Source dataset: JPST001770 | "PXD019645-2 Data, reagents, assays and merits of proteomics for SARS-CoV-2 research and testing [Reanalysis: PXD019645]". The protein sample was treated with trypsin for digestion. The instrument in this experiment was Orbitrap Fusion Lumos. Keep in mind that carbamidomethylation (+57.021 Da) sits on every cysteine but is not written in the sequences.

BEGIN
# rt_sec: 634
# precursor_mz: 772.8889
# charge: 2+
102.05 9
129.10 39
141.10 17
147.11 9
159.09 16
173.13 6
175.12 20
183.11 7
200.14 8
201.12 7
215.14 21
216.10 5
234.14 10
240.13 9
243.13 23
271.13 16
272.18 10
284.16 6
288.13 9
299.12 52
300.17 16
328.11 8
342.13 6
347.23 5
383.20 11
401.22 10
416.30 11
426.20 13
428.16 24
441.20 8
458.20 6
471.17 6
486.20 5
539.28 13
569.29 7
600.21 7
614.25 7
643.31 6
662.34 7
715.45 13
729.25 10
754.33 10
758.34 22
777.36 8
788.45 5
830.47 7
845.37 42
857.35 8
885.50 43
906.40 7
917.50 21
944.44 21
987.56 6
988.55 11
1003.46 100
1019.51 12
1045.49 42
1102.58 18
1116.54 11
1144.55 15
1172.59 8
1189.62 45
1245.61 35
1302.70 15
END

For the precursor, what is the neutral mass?
A neutral mass of 1543.763 Da follows from (m/z − 1.00728) × 2.

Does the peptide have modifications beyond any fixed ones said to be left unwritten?
None.

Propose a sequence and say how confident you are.
IWTVTVSPEQNDR - 99%

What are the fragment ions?
imm(E) 102.05
imm(W) 159.09
y1+ 175.12
a2+ 272.18
internal-VSP 284.16
b2+ 300.17
b3+ 401.22
y6+ 758.34
y7+ 845.37
y8+ 944.44
y9+ 1045.49
y10+ 1144.55
y11+ 1245.61

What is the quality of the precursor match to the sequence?
Against the calculated m/z of 772.8888, the error is +0.1 ppm.